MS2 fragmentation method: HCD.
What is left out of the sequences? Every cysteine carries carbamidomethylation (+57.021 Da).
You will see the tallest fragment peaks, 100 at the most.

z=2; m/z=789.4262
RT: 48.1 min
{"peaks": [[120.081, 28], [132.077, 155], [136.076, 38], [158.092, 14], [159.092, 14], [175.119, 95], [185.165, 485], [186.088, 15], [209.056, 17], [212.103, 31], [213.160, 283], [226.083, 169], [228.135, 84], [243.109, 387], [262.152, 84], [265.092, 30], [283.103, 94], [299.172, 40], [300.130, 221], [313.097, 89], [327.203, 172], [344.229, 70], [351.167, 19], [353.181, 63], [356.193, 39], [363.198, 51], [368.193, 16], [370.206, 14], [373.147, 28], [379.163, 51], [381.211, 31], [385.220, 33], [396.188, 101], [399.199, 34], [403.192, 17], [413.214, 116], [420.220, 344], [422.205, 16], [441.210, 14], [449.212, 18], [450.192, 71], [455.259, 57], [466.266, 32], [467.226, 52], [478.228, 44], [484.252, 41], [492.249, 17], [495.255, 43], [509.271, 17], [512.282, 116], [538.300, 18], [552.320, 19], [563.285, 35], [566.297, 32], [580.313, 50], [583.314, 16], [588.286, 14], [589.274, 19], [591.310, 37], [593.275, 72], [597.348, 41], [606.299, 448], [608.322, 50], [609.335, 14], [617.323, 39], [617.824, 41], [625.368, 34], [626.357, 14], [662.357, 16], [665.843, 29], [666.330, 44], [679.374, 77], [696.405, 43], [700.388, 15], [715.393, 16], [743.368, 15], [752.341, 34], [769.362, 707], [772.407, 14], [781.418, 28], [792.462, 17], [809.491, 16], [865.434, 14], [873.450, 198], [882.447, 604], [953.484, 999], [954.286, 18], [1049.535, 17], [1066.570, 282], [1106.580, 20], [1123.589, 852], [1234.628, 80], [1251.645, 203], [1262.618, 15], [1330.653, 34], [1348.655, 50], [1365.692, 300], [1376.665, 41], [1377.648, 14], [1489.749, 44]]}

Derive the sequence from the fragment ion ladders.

For precursor m/z 789.4262 and charge 2+: neutral mass 1576.838 Da.

Here is the y series, read from the C-terminus and starting from water plus a proton (19.018):
y1 175.119: +156.101 = R
y2 262.152: +87.033 = S
y3 363.198: +101.046 = T
y4 420.220: +57.022 = G
y5 606.299: +186.079 = W
y6 769.362: +163.063 = Y
y7 882.447: +113.085 = L/I
y8 953.484: +71.037 = A
y9 1066.570: +113.086 = L/I
y10 1123.589: +57.019 = G
y11 1251.645: +128.056 = Q
y12 1365.692: +114.047 = N
From the last y ion up to MH+: 212.15 = a gap that could be L/I + V

The b series is read from the N-terminus and starts from a proton (1.007):
b2 213.160: +212.153 = a gap that could be L/I + V
b3 327.203: +114.043 = N
b4 455.259: +128.056 = Q
b5 512.282: +57.023 = G
b6 625.368: +113.086 = L/I
b7 696.405: +71.037 = A
b8 809.491: +113.086 = L/I

Putting the steps together: [212.153]NQGLALYWGTSR. This is not a full sequence. Any L could be I.

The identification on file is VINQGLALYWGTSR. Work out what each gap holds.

- VI: calculated 212.152, observed 212.153
Its calculated mass is 1576.836 Da, and the precursor gives 1576.838.

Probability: 99%
Interpreted peaks: {"953.484": "y8", "1123.589": "y10", "769.362": "y6", "882.447": "y7", "185.165": "a2", "606.299": "y5", "243.109": "int. NQ", "420.220": "y4", "1365.692": "y12", "213.160": "b2", "1066.570": "y9", "300.130": "int. NQG", "1251.645": "y11", "327.203": "b3", "512.282": "b5", "413.214": "int. INQG", "175.119": "y1", "228.135": "int. IN", "262.152": "y2", "1234.628": "y11-NH3", "679.374": "b7-NH3", "455.259": "b4", "363.198": "y3", "1348.655": "y12-NH3", "495.255": "b5-NH3", "696.405": "b7", "617.824": "y11-H2O 2+ 13C", "299.172": "int. QGL", "356.193": "int. INQ", "617.323": "y11-H2O 2+", "136.076": "Imm-Y", "625.368": "b6", "752.341": "y6-NH3", "589.274": "y5-NH3", "792.462": "b8-NH3", "1049.535": "y9-NH3", "403.192": "y4-NH3", "809.491": "b8", "186.088": "int. QG", "159.092": "Imm-W", "370.206": "int. QGLA", "588.286": "y5-H2O", "158.092": "y1-NH3"}